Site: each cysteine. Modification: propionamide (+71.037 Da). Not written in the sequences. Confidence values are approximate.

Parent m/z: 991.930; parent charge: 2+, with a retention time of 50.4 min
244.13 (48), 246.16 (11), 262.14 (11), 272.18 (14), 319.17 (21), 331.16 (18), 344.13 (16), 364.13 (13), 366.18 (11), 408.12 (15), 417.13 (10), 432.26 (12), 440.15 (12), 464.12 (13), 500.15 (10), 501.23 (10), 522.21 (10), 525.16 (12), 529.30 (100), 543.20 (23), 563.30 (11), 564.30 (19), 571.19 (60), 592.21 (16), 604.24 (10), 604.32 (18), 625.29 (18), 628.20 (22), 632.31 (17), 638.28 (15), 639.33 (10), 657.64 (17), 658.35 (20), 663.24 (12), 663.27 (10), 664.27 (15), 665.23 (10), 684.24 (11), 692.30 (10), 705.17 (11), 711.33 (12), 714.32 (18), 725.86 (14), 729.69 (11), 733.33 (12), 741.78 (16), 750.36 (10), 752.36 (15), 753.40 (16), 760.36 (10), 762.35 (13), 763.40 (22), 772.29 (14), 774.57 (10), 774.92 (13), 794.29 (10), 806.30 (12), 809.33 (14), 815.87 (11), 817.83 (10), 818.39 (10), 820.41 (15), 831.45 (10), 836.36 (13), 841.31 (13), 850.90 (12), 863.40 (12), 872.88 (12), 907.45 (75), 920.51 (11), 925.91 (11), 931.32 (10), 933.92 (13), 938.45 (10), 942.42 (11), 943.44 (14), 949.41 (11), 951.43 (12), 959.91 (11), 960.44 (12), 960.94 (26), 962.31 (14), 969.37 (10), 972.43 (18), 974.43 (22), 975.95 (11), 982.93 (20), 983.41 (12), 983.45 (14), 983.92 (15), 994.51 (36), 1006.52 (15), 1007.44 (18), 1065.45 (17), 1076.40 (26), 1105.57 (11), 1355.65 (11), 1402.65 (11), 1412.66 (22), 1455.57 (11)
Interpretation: M[Oxidation]MEYGTTM[Oxidation]VSYQPLGDK
How sure: 60%
Other possibilities: MM[Oxidation]EYGTTM[Oxidation]VSYQPLGDK (40%)
Localization is not certain.
Source protein: Glutamate decarboxylase 2 (GAD2, Q05329)
Species: Homo sapiens
Neutral mass: 1981.845 Da
Peak identities, assuming the first: 244.13 is y2-H2O, 262.14 is y2, 319.17 is y3, 344.13 is b3-CH4SO, 408.12 is b3, 529.30 is y5, 543.20 is a4, 571.19 is b4, 628.20 is b5, 820.41 is y7, 907.45 is y8, 982.93 is parent-H2O^2, 983.41 is parent-NH3^2, 983.92 is parent-NH3^2 isotope, 1006.52 is y9, 1076.40 is b9, 1355.65 is y12, 1412.66 is y13

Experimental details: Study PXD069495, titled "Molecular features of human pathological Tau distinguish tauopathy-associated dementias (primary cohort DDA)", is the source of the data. The origin of the sample is Homo sapiens. Recorded for this sample: material: cerebral cortex; clinical group: Alzheimer disease; extract: sarkosyl-insoluble fraction. Proteolytic enzyme: trypsin. Acquisition instrument: timsTOF Pro.